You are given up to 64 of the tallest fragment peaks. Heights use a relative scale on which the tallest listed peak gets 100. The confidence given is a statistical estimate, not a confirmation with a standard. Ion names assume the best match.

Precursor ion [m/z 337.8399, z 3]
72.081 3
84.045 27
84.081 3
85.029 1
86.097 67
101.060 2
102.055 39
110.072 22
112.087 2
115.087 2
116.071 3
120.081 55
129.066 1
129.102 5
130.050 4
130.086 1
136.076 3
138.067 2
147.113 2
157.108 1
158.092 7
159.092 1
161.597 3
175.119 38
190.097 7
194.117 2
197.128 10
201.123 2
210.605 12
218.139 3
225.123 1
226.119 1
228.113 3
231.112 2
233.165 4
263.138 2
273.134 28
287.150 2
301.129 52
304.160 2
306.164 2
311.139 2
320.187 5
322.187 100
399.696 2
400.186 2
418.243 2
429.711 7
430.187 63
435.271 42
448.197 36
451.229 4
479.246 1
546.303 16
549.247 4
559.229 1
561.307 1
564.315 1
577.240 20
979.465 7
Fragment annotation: y1 175.12; y2 322.19; y2++ 161.60; y3 435.27; y3++ 218.14; y4 564.32; b2 301.13; b3 448.20; b4 577.24; y1-H2O 157.11; y1-NH3 158.09; y3-NH3 418.24; y4-H2O 546.30; b3-H2O 430.19; b4-H2O 559.23; a2 273.13; a4 549.25; int. YF 311.14; immonium E-H2O 84.05; immonium L/I 86.10; immonium E 102.06; immonium H 110.07; immonium R-NH3 112.09; immonium F 120.08; immonium Y 136.08
Match: HYFELFR - near certain, 99%
Backbone bonds with an ion: 5 of 6
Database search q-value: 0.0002

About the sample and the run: Sample from Arabidopsis thaliana. Conditions of this sample: strain: Col-0; material: root; treatment: biotin 150 µM, 1 h; extract: streptavidin pull-down of biotinylated proteins. Proteins were subjected to digestion with trypsin. Mass spectrometer: Q Exactive HF. Charge deconvolution was applied to those fragments whose charge was readable.